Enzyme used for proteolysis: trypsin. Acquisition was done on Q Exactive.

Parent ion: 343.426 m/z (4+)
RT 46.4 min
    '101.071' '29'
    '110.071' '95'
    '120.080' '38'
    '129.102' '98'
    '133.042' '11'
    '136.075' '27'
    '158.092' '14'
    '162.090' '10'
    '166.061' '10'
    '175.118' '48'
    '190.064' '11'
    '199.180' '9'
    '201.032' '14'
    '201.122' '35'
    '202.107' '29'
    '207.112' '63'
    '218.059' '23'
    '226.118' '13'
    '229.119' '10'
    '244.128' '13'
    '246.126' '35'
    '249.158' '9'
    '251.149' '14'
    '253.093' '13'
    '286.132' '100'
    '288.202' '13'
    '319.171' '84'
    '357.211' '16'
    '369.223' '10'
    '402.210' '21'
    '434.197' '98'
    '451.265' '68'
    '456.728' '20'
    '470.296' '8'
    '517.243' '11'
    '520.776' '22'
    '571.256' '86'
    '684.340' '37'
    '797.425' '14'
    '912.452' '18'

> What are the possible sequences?
GC[Carbamidomethyl]IKDIIHDSGR, probability 99%

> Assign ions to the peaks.
110.071 = immonium H; 133.042 = immonium C(cam); 158.092 = y1-NH3; 175.118 = y1; 190.064 = a2; 201.122 = DI-CO internal; 218.059 = b2; 229.119 = DI internal; 244.128 = KD internal; 251.149 = IH internal; 253.093 = HD internal; 286.132 = y5 2+; 319.171 = y3; 357.211 = IKD internal; 434.197 = y4; 456.728 = y8 2+; 470.296 = IKDI internal; 517.243 = C[Carbamidomethyl]IKD internal; 520.776 = y9 2+; 571.256 = y5; 684.340 = y6; 797.425 = y7; 912.452 = y8

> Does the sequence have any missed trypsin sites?
No cut occurred after K4, so the count is 1.